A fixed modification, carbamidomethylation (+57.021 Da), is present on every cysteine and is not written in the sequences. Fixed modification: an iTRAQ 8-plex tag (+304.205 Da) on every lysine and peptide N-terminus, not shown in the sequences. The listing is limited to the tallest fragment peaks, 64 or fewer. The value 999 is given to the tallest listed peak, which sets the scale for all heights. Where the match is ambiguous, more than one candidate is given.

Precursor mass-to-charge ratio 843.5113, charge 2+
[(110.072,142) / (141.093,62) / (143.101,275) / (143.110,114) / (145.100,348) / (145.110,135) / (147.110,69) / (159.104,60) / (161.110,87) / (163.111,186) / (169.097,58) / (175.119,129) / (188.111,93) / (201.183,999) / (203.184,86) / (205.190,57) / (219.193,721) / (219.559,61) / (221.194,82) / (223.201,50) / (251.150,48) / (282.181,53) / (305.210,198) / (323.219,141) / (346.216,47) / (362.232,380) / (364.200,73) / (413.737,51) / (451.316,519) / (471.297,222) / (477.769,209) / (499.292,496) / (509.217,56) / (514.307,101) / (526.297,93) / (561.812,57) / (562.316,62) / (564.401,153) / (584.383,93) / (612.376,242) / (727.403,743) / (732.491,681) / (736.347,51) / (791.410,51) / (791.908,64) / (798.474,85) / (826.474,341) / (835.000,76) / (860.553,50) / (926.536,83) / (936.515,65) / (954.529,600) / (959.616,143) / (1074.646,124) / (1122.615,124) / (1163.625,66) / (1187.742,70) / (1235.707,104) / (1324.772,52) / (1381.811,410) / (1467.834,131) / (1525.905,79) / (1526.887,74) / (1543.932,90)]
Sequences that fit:
1) GHLDVQPALK, probability 99%
Elemental formula: C62[13C]14H128N20[15N]2O20; Mass error: -0.3 ppm; Observed mass: 1685.008 Da
Assigned peaks: Imm-H 110.072; int PA 169.097; int HL 251.150; int PAL 282.181; tag ion 305.210; b1 362.232; b5^2 413.737; y1 451.316; a2 471.297; b6^2 477.769; b2 499.292; b7^2 526.297; b8^2 561.812; b8^2+i 562.316; y2 564.401; a3 584.383; b3 612.376; b4 727.403; y4 732.491; a5 798.474; b5 826.474; prec-NH3^2 835.000; y5 860.553; a6 926.536; b6-H2O 936.515; b6 954.529; y6 959.616; y7 1074.646; b8 1122.615; y8 1187.742; b9 1235.707; y9 1324.772

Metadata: Species: Penaeus vannamei. Experimental condition: material: hepatopancreas; treatment: white spot syndrome virus infection; time: 12 h post infection. Digestion was done with trypsin. Instrument | Q Exactive HF.